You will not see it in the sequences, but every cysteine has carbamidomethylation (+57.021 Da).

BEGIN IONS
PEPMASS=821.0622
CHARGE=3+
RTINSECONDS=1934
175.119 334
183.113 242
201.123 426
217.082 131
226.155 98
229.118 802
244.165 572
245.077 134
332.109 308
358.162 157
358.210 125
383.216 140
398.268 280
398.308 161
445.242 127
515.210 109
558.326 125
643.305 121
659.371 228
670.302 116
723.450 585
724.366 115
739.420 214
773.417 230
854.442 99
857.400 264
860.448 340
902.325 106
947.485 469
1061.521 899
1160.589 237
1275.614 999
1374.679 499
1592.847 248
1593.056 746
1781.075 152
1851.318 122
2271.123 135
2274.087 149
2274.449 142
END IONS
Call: LDESPSESNKVDVNSSNTLSNPK (99%)
PTMs: none
Formula: C100H165N29O43
Theoretical neutral mass: 2460.1616 Da
Precursor error: +1.3 ppm
Intensity explained: 62%
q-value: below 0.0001
From protein: PPM-type phosphatase domain-containing protein (A0A5K4F0L3)
Organism: Schistosoma mansoni
Stretches of unproven order: L1-D2, S4-K10, P22-K23
Fragment matches: y12 at 1275.614, y10 at 1061.521, b2 at 229.118, y2 at 244.165, y13 at 1374.679, y9 at 947.485, a2 at 201.123, y8 at 860.448, internal DES at 332.109, y11 at 1160.589, y7 at 773.417, y6 at 659.371, b3 at 358.162, internal DE at 245.077, internal ES at 217.082, y4 at 445.242, y5 at 558.326, y3 at 358.210, internal PSESNK at 643.305, internal PSESN at 515.210, y2-H2O at 226.155

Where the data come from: The sample under study is from Schistosoma mansoni. Recorded for this sample: material: esophageal fragment; time: adult, 45 days after mouse infection. Proteins were proteolysed with trypsin.